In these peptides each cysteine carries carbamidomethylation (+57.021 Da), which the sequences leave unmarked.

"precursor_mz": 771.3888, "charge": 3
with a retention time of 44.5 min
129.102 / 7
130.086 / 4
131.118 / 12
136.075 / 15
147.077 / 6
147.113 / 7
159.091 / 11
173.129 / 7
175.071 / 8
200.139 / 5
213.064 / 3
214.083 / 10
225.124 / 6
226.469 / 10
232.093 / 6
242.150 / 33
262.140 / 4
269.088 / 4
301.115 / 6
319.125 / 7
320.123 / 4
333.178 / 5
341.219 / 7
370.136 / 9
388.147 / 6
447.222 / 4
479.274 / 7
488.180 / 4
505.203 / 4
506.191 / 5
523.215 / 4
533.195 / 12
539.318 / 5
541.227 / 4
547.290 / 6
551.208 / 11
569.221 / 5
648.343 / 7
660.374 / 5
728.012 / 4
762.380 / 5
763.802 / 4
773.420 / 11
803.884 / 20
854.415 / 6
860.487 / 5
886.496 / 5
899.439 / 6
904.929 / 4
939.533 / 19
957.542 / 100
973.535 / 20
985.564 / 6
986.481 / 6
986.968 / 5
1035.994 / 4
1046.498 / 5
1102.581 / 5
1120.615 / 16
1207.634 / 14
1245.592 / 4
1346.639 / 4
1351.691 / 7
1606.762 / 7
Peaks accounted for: 147.113 y1 +K; 262.140 y2 +D; 333.178 y3 +A; 648.343 y6 +PFA; 762.380 y7 +N; 899.439 y8 +H; 1046.498 y9 +F; 1245.592 y11 +AQ; 1346.639 y12 +T; 1606.762 y14 +PY; 803.884 y14++; 854.415 y15++ +T; 904.929 y16++ +T; 986.481 y17++ +Y; 1035.994 y18++ +V; 242.150 b2 +LQ; 341.219 b3 +V; 129.102 y1-H2O; 130.086 y1-NH3; 225.124 b2-NH3; 136.075 immonium Y
Peptide: LQVYTTPYTAQFHNPFAADK, fairly confident
Modified residues: none
Chemical formula: C108H154N26O31
Precursor error: +7.4 ppm
Stretches of unproven order: L1-Q2, P7-Y8, A10-Q11, P15-A17

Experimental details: Sample conditions: organism: Mycobacterium smegmatis; material: cell lysate immunoprecipitate; treatment: anti-FLAG pull-down; time: 12 h growth. Protein cleavage by trypsin. Instrument: orbitrap; fragmentation: HCD.